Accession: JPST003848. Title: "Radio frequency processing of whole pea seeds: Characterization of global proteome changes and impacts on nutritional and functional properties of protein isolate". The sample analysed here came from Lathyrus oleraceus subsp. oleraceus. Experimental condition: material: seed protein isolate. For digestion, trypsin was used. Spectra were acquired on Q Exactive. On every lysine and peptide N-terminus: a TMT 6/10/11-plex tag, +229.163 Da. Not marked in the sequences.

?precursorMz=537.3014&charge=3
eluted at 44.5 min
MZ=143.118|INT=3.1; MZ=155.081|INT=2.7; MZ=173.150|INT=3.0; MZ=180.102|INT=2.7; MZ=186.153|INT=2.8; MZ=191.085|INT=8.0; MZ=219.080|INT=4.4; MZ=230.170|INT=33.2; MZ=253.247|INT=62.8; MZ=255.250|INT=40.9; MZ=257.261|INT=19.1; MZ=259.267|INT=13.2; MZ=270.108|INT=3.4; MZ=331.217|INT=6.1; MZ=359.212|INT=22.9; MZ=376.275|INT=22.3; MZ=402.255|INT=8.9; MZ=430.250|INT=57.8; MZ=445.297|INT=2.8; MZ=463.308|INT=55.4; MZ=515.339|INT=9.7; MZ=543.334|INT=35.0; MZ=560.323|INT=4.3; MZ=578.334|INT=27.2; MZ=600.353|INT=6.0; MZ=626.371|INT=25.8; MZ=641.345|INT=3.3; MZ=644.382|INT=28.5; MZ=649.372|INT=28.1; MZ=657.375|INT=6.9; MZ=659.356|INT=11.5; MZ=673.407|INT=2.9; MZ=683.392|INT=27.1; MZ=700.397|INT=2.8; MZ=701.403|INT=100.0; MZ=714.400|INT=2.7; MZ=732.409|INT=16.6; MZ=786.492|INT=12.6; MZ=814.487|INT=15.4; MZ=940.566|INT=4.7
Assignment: EAITGIM[+15.9949]ADSK
Estimated confidence: very strong, 99%
Other candidates: none
Molecular formula: C63[13C]8H122N14[15N]2O23S | Theoretical neutral mass: 1608.8799 Da | Precursor mass error: +1.6 ppm | Backbone bonds with an ion: 10 of 10 | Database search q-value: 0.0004 | Measured neutral mass: 1608.882 Da
Assigned peaks: 701.403: b5+, 430.250: b2+, 463.308: y2+, 543.334: b3+, 230.170: cleaved tag, 644.382: b4+, 649.372: y4+, 578.334: y3+, 683.392: b5-H2O+, 626.371: b4-H2O+, 359.212: b1+, 376.275: y1+, 732.409: y5-CH4SO+, 814.487: b6+, 786.492: a6+, 515.339: a3+, 402.255: a2+, 191.085: M[+15.9949]A-CO internal, 331.217: a1+, 219.080: M[+15.9949]A internal, 560.323: y3-H2O+, 673.407: a5+, 445.297: y2-H2O+